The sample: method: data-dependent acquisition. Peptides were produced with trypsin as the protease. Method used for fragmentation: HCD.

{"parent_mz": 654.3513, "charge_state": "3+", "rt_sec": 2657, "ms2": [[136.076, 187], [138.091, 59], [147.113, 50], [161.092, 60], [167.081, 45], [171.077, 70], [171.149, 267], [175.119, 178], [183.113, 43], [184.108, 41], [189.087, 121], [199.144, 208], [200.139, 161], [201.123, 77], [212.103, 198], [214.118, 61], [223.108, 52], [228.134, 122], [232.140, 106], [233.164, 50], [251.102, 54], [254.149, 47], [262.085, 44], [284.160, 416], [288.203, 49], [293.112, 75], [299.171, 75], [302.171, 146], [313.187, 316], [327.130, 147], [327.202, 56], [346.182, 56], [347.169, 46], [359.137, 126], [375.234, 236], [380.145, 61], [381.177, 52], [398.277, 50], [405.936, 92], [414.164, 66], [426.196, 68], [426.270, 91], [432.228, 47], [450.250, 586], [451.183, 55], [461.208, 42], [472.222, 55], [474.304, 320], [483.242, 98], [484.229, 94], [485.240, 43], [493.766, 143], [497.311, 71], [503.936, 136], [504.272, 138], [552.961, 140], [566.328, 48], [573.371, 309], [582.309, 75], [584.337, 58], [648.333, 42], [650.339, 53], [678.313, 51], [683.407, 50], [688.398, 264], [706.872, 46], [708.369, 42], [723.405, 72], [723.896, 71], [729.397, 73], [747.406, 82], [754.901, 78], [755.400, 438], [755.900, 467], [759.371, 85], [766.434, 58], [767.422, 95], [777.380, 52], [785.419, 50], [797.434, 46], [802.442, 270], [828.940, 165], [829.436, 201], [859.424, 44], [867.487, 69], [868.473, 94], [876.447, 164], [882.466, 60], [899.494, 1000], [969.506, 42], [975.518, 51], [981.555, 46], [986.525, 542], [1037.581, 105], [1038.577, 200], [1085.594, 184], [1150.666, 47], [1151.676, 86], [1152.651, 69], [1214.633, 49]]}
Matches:
1. VVNIASYQ(deam)VSPNDVVSIR (firm, 99%)
Mods: deamidation on Q8; Chemical formula: C86H141N23O29; Monoisotopic mass: 1960.0266 Da; Share of listed intensity explained: 62%; Precursor neutral mass: 1960.032 Da; Order not shown by the fragments: none
Peak identities:
136.08	immonium Y
171.15	a2
175.12	y1
183.11	internal-SI-H2O
184.11	internal-PN-CO
199.14	b2
200.14	internal-NI-CO
201.12	internal-SI
212.10	internal-PN
214.12	internal-VN
223.11	internal-SY-CO
228.13	internal-NI
251.10	internal-SY
284.16	internal-VSP
288.20	y2
293.11	internal-YQ(deam)
299.17	internal-NIA
313.19	b3
327.13	internal-PND
327.20	internal-VNI
375.23	y3
380.15	internal-SYQ(deam)
398.28	a4
414.16	internal-SPND
426.20	internal-PNDV
426.27	b4
450.25	y8++
451.18	internal-ASYQ(deam)
474.30	y4
493.77	y9++
497.31	b5
566.33	b6-H2O
573.37	y5
584.34	b6
688.40	y6
729.40	b7-H2O
747.41	b7
785.42	y7-NH3
802.44	y7
859.42	b8-NH3
876.45	b8
882.47	y8-NH3
899.49	y8
969.51	y9-NH3
975.52	b9
986.53	y9
1085.59	y10
1214.63	y11